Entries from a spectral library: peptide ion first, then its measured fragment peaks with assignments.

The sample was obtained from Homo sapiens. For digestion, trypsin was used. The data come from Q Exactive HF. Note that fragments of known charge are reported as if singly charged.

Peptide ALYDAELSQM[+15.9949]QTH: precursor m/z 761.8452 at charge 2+
<peaks>
156.076(33) [y1]
157.134(100) [a2]
185.128(45) [b2]
201.086(21) [int AE]
218.592(22)
249.160(10)
251.103(13) [int YD-28]
257.124(29) [y2]
258.108(20)
276.102(15) [int QM[+15.9949]]
279.097(59) [int YD]
316.113(19) [int DAE]
350.134(38) [int YDA]
367.171(10) [y3-18]
368.159(12) [y3-17]
385.180(9) [y3]
392.182(12) [int LYD]
403.160(38)
463.219(13) [b4]
468.220(21) [y4-64]
479.176(13) [int YDAE]
500.235(9)
502.230(12)
532.215(36) [y4]
579.253(12) [y10-18(2+)]
592.246(13)
643.252(15) [y5-17]
683.308(53) [y6-64]
747.308(75) [y6]
796.399(26)
860.393(45) [y7]
861.382(11)
907.427(9)
925.428(13)
989.429(24) [y8]
996.468(14) [y9-64]
1060.467(12) [y9]
1111.507(19)
1175.488(22) [y10]
1274.571(12)
</peaks>
Chance of being right: 99%

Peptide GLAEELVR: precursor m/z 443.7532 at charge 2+
<peaks>
147.112(12)
155.081(7)
158.093(7) [y1-17]
171.112(36) [b2]
173.091(14) [int AE-28]
173.128(9)
175.119(46) [y1]
178.134(7)
187.144(5)
197.128(8)
199.180(21)
201.087(16) [int AE]
201.122(5)
215.139(8)
223.155(32)
227.175(6)
242.150(5) [b3]
251.152(5)
257.160(6) [y2-17]
272.169(5)
274.188(5) [y2]
330.128(6) [int AEE]
358.208(5)
370.243(4) [y3-17]
387.273(15) [y3]
388.228(9)
472.287(5)
498.301(4) [y4-18]
516.314(48) [y4]
522.301(22)
531.313(5)
558.335(9)
627.342(7) [y5-18]
637.329(28)
645.354(42) [y5]
659.381(48)
716.392(100) [y6]
720.095(4)
743.439(31)
750.415(20)
</peaks>
Chance of being right: 99%

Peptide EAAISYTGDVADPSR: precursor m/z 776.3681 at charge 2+
<peaks>
173.092(10) [a2]
175.120(18) [y1]
200.139(18)
201.087(19) [b2]
233.130(11)
254.115(15) [b3-18]
272.124(40) [b3]
359.203(100) [y3]
363.197(9)
547.902(12)
644.342(15) [y6]
712.364(53)
917.422(23) [y9]
1064.542(22)
1080.492(13) [y10]
1167.515(63) [y11]
1386.019(11)
</peaks>
Chance of being right: 99%